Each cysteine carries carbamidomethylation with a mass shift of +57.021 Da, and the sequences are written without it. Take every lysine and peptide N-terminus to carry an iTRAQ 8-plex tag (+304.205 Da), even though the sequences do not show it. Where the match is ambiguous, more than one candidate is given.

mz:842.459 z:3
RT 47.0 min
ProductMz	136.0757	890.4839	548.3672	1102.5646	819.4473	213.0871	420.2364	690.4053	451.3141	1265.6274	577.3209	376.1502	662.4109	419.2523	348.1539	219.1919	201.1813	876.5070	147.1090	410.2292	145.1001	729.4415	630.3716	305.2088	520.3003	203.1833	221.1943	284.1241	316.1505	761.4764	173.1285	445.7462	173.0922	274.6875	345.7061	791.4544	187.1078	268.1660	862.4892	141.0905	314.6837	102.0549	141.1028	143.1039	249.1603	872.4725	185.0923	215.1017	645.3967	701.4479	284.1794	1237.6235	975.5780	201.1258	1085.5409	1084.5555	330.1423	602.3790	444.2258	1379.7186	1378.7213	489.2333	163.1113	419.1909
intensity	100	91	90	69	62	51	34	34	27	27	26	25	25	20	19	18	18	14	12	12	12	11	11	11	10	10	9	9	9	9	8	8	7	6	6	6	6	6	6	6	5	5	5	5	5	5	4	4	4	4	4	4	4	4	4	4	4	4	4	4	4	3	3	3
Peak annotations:
ion	m/z
immonium E	102.0549
immonium Y	136.0757
int AT	173.0922
int PD-CO	185.0923
int VD-CO	187.1078
int PD	213.0871
int VD	215.1017
y2++	274.6875
int APD	284.1241
whole tag	305.2088
int TVD	316.1505
int PDY	376.1502
b1	419.2523
y1	451.3141
int PDYL	489.2333
b2	520.3003
y2	548.3672
b3	577.3209
y3	662.4109
b4	690.4053
y4	761.4764
a5	791.4544
b5	819.4473
a6	862.4892
b6-H2O	872.4725
y5	876.5070
b6	890.4839
y6	975.5780
b8-H2O	1084.5555
b8-NH3	1085.5409
b8	1102.5646
a9	1237.6235
b9	1265.6274
b10	1378.7213
b10 isotope	1379.7186
Candidate sequences:
- NTGIEAPDYLATVDVNPK | 0.99
PTMs: only the fixed ones; Calculated mass: 2524.3634 Da

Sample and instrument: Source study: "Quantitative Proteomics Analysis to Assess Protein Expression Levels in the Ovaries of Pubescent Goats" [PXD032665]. The sample comes from Capra hircus. Conditions of this sample: strain: Anhui white goat; material: ovary; itraq mix: prepubertal and pubertal ovaries. The proteins underwent trypsin digestion. These spectra were measured on Q Exactive HF.